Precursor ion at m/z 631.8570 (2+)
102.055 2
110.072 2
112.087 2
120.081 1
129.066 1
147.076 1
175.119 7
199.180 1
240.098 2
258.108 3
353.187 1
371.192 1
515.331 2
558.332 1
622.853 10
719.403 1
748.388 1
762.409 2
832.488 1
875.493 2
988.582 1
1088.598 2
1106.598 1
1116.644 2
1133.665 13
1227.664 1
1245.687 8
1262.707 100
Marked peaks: {"1262.707": "precursor", "1133.665": "y10", "622.853": "precursor-H2O^2+", "175.119": "y1", "258.108": "b2", "240.098": "b2-H2O", "1088.598": "b10", "1116.644": "y10-NH3", "762.409": "y7-NH3", "112.087": "R-NH3 immonium", "102.055": "a1", "515.331": "y5", "875.493": "y8-NH3", "371.192": "b3", "988.582": "y9-NH3", "558.332": "y10-H2O^2+", "748.388": "b6"}
Interpretation: EQLILEGLLGR with a sodium ion in place of a proton (+21.982 Da); the site is not settled (confidence 90%)
Protein match: Protein deacetylase HDAC6 (Hdac6, Q9Z2V5)
Location: 116-126
Organism: Mus musculus
Observed mass: 1261.699 Da

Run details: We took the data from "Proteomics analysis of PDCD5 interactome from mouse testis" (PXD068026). organism=Mus musculus. The proteins were cleaved with trypsin. Recorded on Q Exactive Plus. Fragment m/z values are singly charged equivalents where a charge could be assigned, and as recorded otherwise.